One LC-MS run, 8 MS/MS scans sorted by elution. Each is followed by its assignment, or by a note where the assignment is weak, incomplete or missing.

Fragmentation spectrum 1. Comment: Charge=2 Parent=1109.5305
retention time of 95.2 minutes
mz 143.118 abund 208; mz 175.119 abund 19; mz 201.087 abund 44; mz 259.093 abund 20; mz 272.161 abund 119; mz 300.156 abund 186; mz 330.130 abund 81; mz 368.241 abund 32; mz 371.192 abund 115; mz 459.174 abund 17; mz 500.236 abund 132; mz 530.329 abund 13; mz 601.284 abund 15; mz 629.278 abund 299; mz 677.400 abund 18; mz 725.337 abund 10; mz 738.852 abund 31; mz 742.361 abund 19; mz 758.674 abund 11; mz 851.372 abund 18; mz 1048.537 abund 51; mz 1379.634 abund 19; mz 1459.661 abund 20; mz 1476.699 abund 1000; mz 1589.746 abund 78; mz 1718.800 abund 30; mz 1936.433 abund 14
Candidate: [Carbamidomethyl]-LEAEEIPSEDQNEFLLER
P(correct): 0.60
Not ruled out: LE[Carbamidomethyl]AEEIPSEDQNEFLLER (confidence 0.10)
The fragments leave the site open.
Fragment matches under the best match: 175.119 -> y1 +R, 530.329 -> y4 +LLE, 677.400 -> y5 +F, 1048.537 -> y8 +QNE, 1379.634 -> y11 +SED, 1476.699 -> y12 +P, 738.852 -> y12²⁺, 300.156 -> b2 +[Carbamidomethyl]-LE, 371.192 -> b3 +A, 500.236 -> b4 +E, 629.278 -> b5 +E, 742.361 -> b6 +I, 1459.661 -> y12-NH3, 143.118 -> a1, 272.161 -> a2, 601.284 -> a5, 201.087 -> internal EA, 259.093 -> internal EE, 330.130 -> internal EAE, 459.174 -> internal EAEE

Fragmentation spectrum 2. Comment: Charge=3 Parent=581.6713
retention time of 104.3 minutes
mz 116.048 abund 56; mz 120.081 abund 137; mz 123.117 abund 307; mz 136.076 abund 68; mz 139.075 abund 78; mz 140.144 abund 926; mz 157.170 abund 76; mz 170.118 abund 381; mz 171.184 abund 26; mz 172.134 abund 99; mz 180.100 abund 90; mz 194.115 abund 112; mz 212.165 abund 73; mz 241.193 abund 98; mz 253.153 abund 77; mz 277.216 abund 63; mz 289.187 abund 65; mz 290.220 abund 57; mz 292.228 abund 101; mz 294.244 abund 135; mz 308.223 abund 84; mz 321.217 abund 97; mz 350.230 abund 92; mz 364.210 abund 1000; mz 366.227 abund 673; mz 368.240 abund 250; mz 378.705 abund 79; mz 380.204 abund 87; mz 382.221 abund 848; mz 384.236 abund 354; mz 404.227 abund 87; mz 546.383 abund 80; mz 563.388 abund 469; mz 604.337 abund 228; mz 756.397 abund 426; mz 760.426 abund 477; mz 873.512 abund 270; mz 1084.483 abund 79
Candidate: SK[GG]LGANAILGVSLAASR at M+1
P(correct): 0.85
Mods: a diglycine remnant of ubiquitin on K2; Bond coverage: 5 of 16
Fragment matches: 404.227 -> y4, 604.337 -> y6 +SL, 760.426 -> y8 +GV, 873.512 -> y9 +L, 756.397 -> b7, 378.705 -> b7²⁺

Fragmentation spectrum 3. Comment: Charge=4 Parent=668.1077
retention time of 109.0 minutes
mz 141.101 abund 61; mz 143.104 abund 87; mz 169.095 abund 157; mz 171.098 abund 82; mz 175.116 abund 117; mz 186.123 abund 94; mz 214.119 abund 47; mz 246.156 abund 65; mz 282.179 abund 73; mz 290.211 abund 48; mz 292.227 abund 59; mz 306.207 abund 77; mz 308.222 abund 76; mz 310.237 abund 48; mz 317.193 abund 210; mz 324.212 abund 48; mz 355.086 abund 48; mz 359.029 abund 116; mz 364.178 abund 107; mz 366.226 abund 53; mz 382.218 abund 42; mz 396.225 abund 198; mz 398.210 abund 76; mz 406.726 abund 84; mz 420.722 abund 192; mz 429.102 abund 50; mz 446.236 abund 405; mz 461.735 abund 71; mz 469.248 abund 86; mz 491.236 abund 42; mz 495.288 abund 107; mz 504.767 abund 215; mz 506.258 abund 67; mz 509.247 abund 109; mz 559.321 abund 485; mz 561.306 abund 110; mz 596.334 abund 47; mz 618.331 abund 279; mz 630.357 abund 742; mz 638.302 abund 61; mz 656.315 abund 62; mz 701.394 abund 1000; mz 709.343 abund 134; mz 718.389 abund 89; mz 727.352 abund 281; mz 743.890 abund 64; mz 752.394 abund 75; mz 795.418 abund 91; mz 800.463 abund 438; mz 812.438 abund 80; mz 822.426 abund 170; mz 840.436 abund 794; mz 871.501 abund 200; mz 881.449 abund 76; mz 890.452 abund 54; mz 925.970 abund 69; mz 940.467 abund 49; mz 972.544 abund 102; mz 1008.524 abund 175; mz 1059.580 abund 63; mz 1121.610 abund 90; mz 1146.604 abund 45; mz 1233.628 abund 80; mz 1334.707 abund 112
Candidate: EHK[GG]FAIPAINVTSSSTAVAALEAAR at M+1
P(correct): 0.99
Mods: a diglycine remnant of ubiquitin on K3; Bond coverage: 20 of 24
Fragment matches: 246.156 -> y2 +AR, 317.193 -> y3 +A, 446.236 -> y4 +E, 559.321 -> y5 +L, 630.357 -> y6 +A, 701.394 -> y7 +A, 800.463 -> y8 +V, 871.501 -> y9 +A, 972.544 -> y10 +T, 1059.580 -> y11 +S, 1146.604 -> y12 +S, 509.247 -> b3 +EHK[GG], 656.315 -> b4 +F, 727.352 -> b5 +A, 364.178 -> b5²⁺, 840.436 -> b6 +I, 420.722 -> b6²⁺, 469.248 -> b7²⁺ +P, 1008.524 -> b8 +A, 504.767 -> b8²⁺, 1121.610 -> b9 +I, 561.306 -> b9²⁺, 618.331 -> b10²⁺ +N, 718.389 -> b12²⁺ +VT, 491.236 -> b3-H2O, 638.302 -> b4-H2O, 709.343 -> b5-H2O, 822.426 -> b6-H2O, 890.452 -> b16-H2O²⁺, 925.970 -> b17-H2O²⁺, 812.438 -> a6, 1334.707 -> precursor²⁺, 141.101 -> internal PA-CO, 169.095 -> internal PA, 186.123 -> internal NV-CO, 214.119 -> internal NV, 282.179 -> internal AIP, 396.225 -> internal PAIN

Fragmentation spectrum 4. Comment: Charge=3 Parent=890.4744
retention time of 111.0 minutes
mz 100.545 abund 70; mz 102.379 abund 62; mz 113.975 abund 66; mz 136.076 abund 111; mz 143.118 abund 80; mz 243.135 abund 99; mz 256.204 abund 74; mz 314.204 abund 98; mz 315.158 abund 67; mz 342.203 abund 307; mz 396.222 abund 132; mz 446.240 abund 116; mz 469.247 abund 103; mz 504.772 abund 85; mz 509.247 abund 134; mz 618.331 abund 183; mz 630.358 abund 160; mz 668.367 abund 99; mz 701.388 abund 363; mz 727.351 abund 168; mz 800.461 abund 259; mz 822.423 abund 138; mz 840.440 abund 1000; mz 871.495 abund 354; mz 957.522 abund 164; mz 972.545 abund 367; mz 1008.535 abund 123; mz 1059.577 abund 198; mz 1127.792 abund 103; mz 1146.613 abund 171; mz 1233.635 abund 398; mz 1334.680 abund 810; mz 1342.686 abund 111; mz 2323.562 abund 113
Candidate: EHK[GG]FAIPAINVTSSSTAVAALEAAR at M+1
P(correct): 0.99
Mods: a diglycine remnant of ubiquitin on K3; Bond coverage: 16 of 24
Fragment matches: 446.240 -> y4, 630.358 -> y6 +AL, 701.388 -> y7 +A, 800.461 -> y8 +V, 871.495 -> y9 +A, 972.545 -> y10 +T, 1059.577 -> y11 +S, 1146.613 -> y12 +S, 1233.635 -> y13 +S, 1334.680 -> y14 +T, 509.247 -> b3 +EHK[GG], 727.351 -> b5 +FA, 840.440 -> b6 +I, 469.247 -> b7²⁺ +P, 1008.535 -> b8 +A, 504.772 -> b8²⁺, 618.331 -> b10²⁺ +IN, 822.423 -> b6-H2O, 243.135 -> internal LE, 396.222 -> internal PAIN

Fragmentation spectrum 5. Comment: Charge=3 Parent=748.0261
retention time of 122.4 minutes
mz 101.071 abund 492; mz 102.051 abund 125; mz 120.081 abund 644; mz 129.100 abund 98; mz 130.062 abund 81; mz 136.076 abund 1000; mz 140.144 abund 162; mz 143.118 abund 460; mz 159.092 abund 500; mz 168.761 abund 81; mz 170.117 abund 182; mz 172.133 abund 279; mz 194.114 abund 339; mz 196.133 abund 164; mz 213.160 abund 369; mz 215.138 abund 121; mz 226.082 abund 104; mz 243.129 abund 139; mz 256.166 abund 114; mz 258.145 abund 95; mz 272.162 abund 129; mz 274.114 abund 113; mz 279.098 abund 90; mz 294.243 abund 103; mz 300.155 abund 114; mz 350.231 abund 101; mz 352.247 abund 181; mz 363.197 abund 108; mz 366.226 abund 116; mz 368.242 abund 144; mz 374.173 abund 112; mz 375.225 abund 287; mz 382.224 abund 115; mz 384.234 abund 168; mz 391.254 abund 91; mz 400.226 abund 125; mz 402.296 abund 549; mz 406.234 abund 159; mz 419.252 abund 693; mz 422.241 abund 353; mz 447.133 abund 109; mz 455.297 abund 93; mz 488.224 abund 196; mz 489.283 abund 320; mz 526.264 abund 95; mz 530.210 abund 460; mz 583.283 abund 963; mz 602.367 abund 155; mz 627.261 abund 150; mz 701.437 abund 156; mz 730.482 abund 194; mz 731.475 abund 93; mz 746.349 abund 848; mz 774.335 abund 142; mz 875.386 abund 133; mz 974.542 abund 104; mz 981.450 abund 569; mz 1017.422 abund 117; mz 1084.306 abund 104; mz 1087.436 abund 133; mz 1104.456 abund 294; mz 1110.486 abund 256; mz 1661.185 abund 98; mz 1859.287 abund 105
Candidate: FVK[GG]LVSWYDNEYGYSTR at M+1
P(correct): 0.99
Mods: a diglycine remnant of ubiquitin on K3; Bond coverage: 10 of 16
Fragment matches: 363.197 -> y3 +STR, 526.264 -> y4 +Y, 583.283 -> y5 +G, 746.349 -> y6 +Y, 875.386 -> y7 +E, 1104.456 -> y9 +DN, 489.283 -> b3 +FVK[GG], 602.367 -> b4 +L, 701.437 -> b5 +V, 974.542 -> b7 +SW, 1087.436 -> y9-NH3, 455.297 -> internal VK[GG]L, 120.081 -> Imm-F, 136.076 -> Imm-Y, 159.092 -> Imm-W

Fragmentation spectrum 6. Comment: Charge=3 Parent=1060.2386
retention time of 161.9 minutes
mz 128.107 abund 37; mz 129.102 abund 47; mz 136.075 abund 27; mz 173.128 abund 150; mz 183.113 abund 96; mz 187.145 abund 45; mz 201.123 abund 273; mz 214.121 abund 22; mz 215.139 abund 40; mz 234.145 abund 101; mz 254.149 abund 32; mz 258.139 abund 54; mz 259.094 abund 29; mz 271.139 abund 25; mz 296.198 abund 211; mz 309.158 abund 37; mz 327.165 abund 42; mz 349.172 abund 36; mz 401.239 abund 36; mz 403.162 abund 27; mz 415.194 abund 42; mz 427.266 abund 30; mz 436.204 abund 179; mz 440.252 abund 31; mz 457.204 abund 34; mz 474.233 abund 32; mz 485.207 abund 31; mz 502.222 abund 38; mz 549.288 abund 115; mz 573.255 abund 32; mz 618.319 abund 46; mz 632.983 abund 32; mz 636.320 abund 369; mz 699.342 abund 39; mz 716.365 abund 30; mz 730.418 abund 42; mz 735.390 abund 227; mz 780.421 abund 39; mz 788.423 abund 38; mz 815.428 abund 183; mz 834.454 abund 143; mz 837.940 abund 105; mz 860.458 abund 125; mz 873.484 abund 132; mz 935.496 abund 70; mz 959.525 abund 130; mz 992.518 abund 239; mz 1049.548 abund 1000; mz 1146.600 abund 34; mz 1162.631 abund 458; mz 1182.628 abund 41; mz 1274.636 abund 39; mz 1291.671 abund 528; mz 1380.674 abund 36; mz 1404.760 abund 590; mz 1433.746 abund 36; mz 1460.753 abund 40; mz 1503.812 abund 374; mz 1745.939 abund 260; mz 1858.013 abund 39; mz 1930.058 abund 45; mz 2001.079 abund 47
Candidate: VTISGSGNVAQYAALK[GG]VIELGGTVVSLSDSK at M+1
P(correct): 0.98
Mods: a diglycine remnant of ubiquitin on K16; Bond coverage: 19 of 30
Fragment matches: 234.145 -> y2 +SK, 349.172 -> y3 +D, 436.204 -> y4 +S, 549.288 -> y5 +L, 636.320 -> y6 +S, 735.390 -> y7 +V, 834.454 -> y8 +V, 935.496 -> y9 +T, 992.518 -> y10 +G, 1049.548 -> y11 +G, 1162.631 -> y12 +L, 1291.671 -> y13 +E, 1404.760 -> y14 +I, 1503.812 -> y15 +V, 873.484 -> y16²⁺ +K[GG], 201.123 -> b2 +VT, 401.239 -> b4 +IS, 716.365 -> b8, 815.428 -> b9 +V, 837.940 -> b16²⁺, 129.102 -> y1-H2O, 1274.636 -> y13-NH3, 183.113 -> b2-H2O, 296.198 -> b3-H2O, 440.252 -> b5-H2O, 173.128 -> a2, 187.145 -> internal TI-CO, 215.139 -> internal TI, 271.139 -> internal GNV, 427.266 -> internal ALK[GG], 136.075 -> Imm-Y

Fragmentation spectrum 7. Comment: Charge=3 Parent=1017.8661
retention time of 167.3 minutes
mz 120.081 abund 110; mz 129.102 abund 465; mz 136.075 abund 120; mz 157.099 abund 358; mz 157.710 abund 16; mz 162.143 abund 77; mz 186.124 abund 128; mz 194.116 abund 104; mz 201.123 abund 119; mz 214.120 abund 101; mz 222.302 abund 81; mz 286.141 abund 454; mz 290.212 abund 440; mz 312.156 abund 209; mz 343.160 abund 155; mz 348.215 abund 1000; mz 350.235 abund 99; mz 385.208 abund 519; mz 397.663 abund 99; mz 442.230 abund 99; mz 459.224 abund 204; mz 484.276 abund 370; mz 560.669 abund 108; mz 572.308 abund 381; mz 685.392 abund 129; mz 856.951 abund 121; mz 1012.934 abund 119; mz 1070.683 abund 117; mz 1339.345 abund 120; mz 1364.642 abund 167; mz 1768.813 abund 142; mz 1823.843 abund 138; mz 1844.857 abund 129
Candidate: GVEVVLPVDFIIADAFSADANTKTVTDK[GG] at M+2
P(correct): 0.55
Fragment matches: 1364.642 -> y12, 1768.813 -> y16, 157.099 -> b2 +GV, 286.141 -> b3 +E, 385.208 -> b4 +V, 484.276 -> b5 +V, 459.224 -> y3-H2O, 129.102 -> a2, 312.156 -> internal PVD, 572.308 -> internal PVDFI, 685.392 -> internal PVDFII, 120.081 -> Imm-F

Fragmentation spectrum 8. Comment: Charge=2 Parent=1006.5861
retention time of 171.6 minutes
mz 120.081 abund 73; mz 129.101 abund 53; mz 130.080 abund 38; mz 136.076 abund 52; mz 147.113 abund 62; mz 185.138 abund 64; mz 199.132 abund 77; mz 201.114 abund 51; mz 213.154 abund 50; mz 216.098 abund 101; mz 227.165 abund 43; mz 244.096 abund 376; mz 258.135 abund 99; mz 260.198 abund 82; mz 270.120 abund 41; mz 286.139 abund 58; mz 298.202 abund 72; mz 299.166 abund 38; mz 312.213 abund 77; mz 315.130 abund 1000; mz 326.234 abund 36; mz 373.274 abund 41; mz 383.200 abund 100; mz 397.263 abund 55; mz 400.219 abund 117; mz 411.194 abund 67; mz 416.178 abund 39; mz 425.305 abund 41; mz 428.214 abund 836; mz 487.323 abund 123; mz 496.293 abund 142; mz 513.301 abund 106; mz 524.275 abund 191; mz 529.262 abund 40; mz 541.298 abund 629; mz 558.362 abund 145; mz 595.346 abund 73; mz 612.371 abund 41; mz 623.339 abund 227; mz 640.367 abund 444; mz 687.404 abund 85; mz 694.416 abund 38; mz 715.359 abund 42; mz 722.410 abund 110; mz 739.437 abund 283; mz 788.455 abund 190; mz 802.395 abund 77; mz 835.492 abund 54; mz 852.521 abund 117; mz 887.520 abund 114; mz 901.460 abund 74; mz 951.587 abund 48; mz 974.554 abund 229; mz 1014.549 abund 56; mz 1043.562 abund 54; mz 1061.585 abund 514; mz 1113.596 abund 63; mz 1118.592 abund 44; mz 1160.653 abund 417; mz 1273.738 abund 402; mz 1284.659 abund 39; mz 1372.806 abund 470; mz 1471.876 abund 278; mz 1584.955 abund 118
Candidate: GE[Carbamidomethyl]ALLVVLVSSVTEANIIK
P(correct): 0.35
Not ruled out: [Carbamidomethyl]-GEALLVVLVSSVTEANIIK (confidence 0.35)
The fragments leave the site open.
Fragment matches under the best match: 147.113 -> y1 +K, 260.198 -> y2 +I, 487.323 -> y4 +NI, 558.362 -> y5 +A, 687.404 -> y6 +E, 788.455 -> y7 +T, 887.520 -> y8 +V, 974.554 -> y9 +S, 1061.585 -> y10 +S, 1160.653 -> y11 +V, 1273.738 -> y12 +L, 1372.806 -> y13 +V, 1471.876 -> y14 +V, 1584.955 -> y15 +L, 244.096 -> b2 +GE[Carbamidomethyl], 315.130 -> b3 +A, 428.214 -> b4 +L, 541.298 -> b5 +L, 640.367 -> b6 +V, 739.437 -> b7 +V, 852.521 -> b8 +L, 951.587 -> b9 +V, 129.101 -> y1-H2O, 216.098 -> a2, 400.219 -> a4, 513.301 -> a5, 612.371 -> a6, 416.178 -> internal TEAN

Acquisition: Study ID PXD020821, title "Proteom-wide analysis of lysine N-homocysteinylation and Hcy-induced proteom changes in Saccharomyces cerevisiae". Protein digestion was performed with trypsin. Acquisition instrument: Q Exactive.